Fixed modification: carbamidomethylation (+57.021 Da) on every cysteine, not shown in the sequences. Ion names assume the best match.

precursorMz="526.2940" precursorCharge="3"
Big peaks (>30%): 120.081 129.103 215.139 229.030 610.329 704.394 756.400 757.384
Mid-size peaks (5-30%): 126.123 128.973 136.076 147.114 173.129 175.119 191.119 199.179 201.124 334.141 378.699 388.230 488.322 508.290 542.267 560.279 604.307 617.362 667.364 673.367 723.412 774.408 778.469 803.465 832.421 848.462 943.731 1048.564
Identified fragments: 175.119 is y1, 488.322 is y4, 617.362 is y5, 704.394 is y6, 803.465 is y7, 560.279 is b5, 673.367 is b6, 774.408 is b7, 542.267 is b5-H2O, 756.400 is b7-H2O, 757.384 is b7-NH3, 378.699 is b7-H2O++
Likeliest peptide: RTQSSLTVSEVLTR - 99%
PTMs: none
Calculated mass: 1575.8580 Da
Share of listed intensity explained: 40%
From protein: Leucine zipper protein 1 (LUZP1, Q86V48)
Position in protein: 992-1005
Protein's organism: Homo sapiens
Observed mass: 1575.860 Da

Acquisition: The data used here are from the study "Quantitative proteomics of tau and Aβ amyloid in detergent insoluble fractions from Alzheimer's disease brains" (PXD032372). Species of origin: Homo sapiens. Sample details: material: frontal cortex; clinical group: Alzheimer's disease. The proteins underwent trypsin digestion. Mass spectrometer: Orbitrap Eclipse. Fragmentation method: HCD.